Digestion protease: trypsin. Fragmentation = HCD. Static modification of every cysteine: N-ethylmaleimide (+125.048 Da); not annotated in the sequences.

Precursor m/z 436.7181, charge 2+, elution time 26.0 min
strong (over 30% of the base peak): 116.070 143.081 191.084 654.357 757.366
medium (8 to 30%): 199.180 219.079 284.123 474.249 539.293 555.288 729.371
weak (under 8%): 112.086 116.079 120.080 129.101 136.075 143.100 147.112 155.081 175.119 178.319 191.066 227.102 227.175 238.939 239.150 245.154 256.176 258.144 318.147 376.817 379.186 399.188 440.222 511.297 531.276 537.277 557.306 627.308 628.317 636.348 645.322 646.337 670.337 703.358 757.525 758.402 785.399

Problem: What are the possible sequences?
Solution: {"SMVRPGEP": "99%"}

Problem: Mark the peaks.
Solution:
116.070	y1
399.188	y4
555.288	y5
654.357	y6
785.399	y7
219.079	b2
318.147	b3
474.249	b4
628.317	b6
757.366	b7
379.186	b7 2+
227.102	y2-H2O
284.123	y3-H2O
537.277	y5-H2O
636.348	y6-H2O
191.084	a2
729.371	a7
155.081	PG internal
256.176	VR internal
440.222	RPGE internal
112.086	R-NH3 immonium

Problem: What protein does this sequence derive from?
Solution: RHTO0S04e09362g1_1 (RHTO0S_04e09362g, A0A061AWJ7, Rhodotorula toruloides), residues 374 to 381 (shared; other genes: 1).

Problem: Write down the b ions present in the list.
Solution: b2, b3, b4, b6 and b7.

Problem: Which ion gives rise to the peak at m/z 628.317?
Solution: It is b6 at m/z 628.317: the first 6 residues (SMVRPG), charge 1+.